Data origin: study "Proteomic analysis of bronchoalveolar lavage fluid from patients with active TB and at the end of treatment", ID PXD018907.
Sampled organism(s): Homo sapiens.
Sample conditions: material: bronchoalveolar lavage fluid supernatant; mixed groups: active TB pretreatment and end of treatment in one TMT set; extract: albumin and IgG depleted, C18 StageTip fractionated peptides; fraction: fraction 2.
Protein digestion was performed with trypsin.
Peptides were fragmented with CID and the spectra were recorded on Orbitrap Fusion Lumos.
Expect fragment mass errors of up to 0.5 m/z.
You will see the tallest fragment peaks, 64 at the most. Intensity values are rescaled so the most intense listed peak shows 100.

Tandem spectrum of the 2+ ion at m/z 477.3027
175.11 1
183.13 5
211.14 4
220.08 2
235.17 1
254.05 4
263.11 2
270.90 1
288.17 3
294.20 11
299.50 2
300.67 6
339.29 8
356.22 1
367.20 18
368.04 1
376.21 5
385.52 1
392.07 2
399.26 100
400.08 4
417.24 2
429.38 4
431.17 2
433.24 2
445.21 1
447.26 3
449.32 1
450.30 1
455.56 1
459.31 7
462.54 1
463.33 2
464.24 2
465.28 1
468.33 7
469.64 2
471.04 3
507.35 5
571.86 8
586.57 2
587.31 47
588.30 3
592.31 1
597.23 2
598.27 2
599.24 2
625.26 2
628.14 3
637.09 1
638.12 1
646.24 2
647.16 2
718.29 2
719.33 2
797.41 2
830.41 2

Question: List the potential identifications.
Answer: {"GVPIPNK(+229.16)": "95%"}

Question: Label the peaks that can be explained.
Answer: b3+ = 254.05 | a4+ = 339.29 | b4+ = 367.20 | b4+ isotope = 368.04 | y1+ = 376.21 | y5++ = 399.26 | parent-H2O++ = 468.33 | y3+ = 587.31 | y3+ isotope = 588.30

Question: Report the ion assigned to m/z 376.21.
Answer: The ion y1+ accounts for m/z 376.21: the last residue (K), charge 1+.

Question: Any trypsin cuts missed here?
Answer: No missed sites.

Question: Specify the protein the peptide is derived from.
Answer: Pregnancy zone protein (PZP, P20742), residues 372 to 378; the same sequence is also encoded elsewhere (other genes: 1).